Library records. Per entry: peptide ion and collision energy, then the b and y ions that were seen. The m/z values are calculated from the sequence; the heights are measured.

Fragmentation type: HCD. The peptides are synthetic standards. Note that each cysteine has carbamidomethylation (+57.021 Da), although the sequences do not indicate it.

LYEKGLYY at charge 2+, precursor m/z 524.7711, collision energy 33
<182.081, 1.00> y1
<277.155, 0.23> b2
<345.145, 0.21> y2
<591.314, 0.34> b5
<643.345, 0.16> y5
<704.398, 0.18> b6
<772.388, 0.35> y6
<867.461, 0.16> b7
<935.451, 0.22> y7

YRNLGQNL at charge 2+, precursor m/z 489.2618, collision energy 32
<132.102, 0.20> y1
<246.145, 0.23> y2
<274.153, 0.02> b4^2
<302.664, 0.05> b5^2
<320.172, 0.12> b2
<366.693, 0.10> b6^2
<374.203, 0.01> y3
<423.714, 0.03> b7^2
<434.215, 0.31> b3
<547.299, 0.54> b4
<604.320, 0.75> b5
<732.379, 1.00> b6
<846.422, 0.47> b7

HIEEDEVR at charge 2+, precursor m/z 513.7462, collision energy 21
<175.119, 0.06> y1
<251.150, 0.58> b2
<274.187, 0.34> y2
<380.193, 0.05> b3
<403.230, 0.09> y3
<624.262, 0.12> b5
<647.299, 0.14> y5
<753.305, 0.24> b6
<776.342, 1.00> y6
<852.373, 0.05> b7
<889.426, 0.31> y7

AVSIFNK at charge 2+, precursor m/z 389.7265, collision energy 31
<147.113, 0.19> y1
<171.113, 0.46> b2
<258.145, 0.05> b3
<261.156, 0.67> y2
<408.224, 0.85> y3
<521.308, 0.13> y4
<608.340, 1.00> y5
<707.409, 0.05> y6

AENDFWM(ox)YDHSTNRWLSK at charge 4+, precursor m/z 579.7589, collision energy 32
<147.113, 0.26> y1
<201.087, 1.00> b2
<234.145, 0.30> y2
<315.130, 0.06> b3
<347.229, 0.08> y3
<430.157, 0.08> b4
<469.565, 0.04> y11^3
<496.270, 0.09> y8^2
<518.577, 0.17> y12^3
<533.308, 0.08> y4
<564.799, 0.55> y9^2
<580.603, 0.38> y13^3
<622.313, 0.23> y10^2
<629.626, 0.25> y14^3
<667.969, 0.15> y15^3
<694.964, 0.06> b16^3
<703.844, 0.89> y11^2
<705.983, 0.04> y16^3
<777.362, 0.98> y12^2
<870.402, 0.96> y13^2
<904.500, 0.11> y7
<943.936, 0.32> y14^2
<991.532, 0.17> y8
<1001.449, 0.13> y15^2
<1128.591, 0.15> y9

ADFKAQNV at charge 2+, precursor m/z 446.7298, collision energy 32
<118.086, 0.47> y1
<187.071, 1.00> b2
<232.129, 0.40> y2
<334.140, 0.16> b3
<360.188, 0.10> y3
<431.225, 0.10> y4
<462.235, 0.33> b4
<533.272, 0.44> b5
<559.320, 0.36> y5
<661.330, 0.43> b6
<706.388, 0.55> y6
<775.373, 0.16> b7
<821.415, 0.18> y7

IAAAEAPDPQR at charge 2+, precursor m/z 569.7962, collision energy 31
<175.119, 0.18> y1
<185.128, 0.62> b2
<256.166, 0.44> b3
<303.178, 0.02> y2
<306.659, 0.11> y5^2
<327.203, 0.14> b4
<342.177, 0.05> y6^2
<400.230, 1.00> y3
<406.698, 0.01> y7^2
<456.245, 0.11> b5
<513.254, 0.02> y10^2
<515.257, 0.05> y4
<527.282, 0.07> b6
<612.310, 0.99> y5
<683.347, 0.60> y6
<812.390, 0.47> y7
<883.427, 0.39> y8
<954.464, 0.57> y9
<1025.501, 0.20> y10

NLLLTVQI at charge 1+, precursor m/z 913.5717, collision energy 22
<260.160, 0.24> y2
<341.218, 0.68> b3
<454.302, 0.78> b4
<460.277, 0.29> y4
<555.350, 1.00> b5
<573.361, 0.24> y5
<654.419, 0.88> b6
<782.477, 0.61> b7

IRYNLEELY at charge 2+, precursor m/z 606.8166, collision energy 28
<182.081, 0.49> y1
<270.192, 0.02> b2
<295.165, 0.22> y2
<330.695, 0.02> b5^2
<395.216, 0.09> b6^2
<459.738, 0.15> b7^2
<516.280, 0.02> b8^2
<547.299, 0.05> b4
<660.383, 0.13> b5
<789.425, 0.24> b6
<918.468, 1.00> b7
<1031.552, 0.38> b8

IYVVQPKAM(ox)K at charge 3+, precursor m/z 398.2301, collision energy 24
<147.113, 0.04> y1
<277.155, 0.17> b2
<295.670, 0.01> y5^2
<359.699, 0.06> y6^2
<365.185, 0.03> y3
<376.223, 0.02> b3
<409.234, 0.28> y7^2
<458.768, 0.94> y8^2
<493.280, 0.01> y4
<540.299, 1.00> y9^2
<590.333, 0.54> y5
<718.392, 0.14> y6
<817.460, 0.20> y7
<916.528, 0.01> y8

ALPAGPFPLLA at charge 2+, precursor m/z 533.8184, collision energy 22
<185.128, 0.28> b2
<203.139, 0.65> y2
<316.223, 0.04> y3
<353.218, 0.07> b4
<410.240, 0.07> b5
<413.276, 0.40> y4
<654.361, 0.21> b7
<657.397, 0.06> y6
<714.419, 0.10> y7
<751.414, 0.07> b8
<864.498, 1.00> b9
<882.508, 0.30> y9
<977.582, 0.11> b10